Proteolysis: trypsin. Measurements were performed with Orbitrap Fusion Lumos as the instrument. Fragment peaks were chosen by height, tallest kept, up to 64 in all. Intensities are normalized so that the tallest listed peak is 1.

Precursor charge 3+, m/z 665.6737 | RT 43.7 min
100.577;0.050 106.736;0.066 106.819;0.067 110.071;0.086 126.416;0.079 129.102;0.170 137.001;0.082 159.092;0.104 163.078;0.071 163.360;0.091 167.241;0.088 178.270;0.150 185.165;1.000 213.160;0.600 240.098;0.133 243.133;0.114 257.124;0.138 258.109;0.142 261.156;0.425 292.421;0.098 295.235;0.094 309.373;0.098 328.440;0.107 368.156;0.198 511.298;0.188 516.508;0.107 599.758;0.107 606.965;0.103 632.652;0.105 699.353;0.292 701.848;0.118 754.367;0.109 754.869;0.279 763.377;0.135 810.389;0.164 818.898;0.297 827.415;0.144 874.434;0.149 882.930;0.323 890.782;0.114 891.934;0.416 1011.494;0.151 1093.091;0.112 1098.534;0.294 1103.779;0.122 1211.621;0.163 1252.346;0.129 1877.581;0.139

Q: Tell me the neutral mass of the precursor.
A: 1993.999 Da, the result of (m/z minus 1.00728) times 3.

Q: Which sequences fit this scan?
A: VLEQQWISHTFDHINK
Match confidence: 99%

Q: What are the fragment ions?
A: 261.156 = y2, 511.298 = y4, 874.434 = y7, 1011.494 = y8, 1098.534 = y9, 1211.621 = y10, 699.353 = y11^2, 763.377 = y12^2, 827.415 = y13^2, 891.934 = y14^2, 632.652 = y15^3, 213.160 = b2, 129.102 = y1-18, 754.367 = y12-18^2, 754.869 = y12-17^2, 818.898 = y13-17^2, 882.930 = y14-18^2, 185.165 = a2, 240.098 = internal EQ-18, 243.133 = internal LE, 257.124 = internal QQ, 258.109 = internal EQ, 110.071 = immonium H, 159.092 = immonium W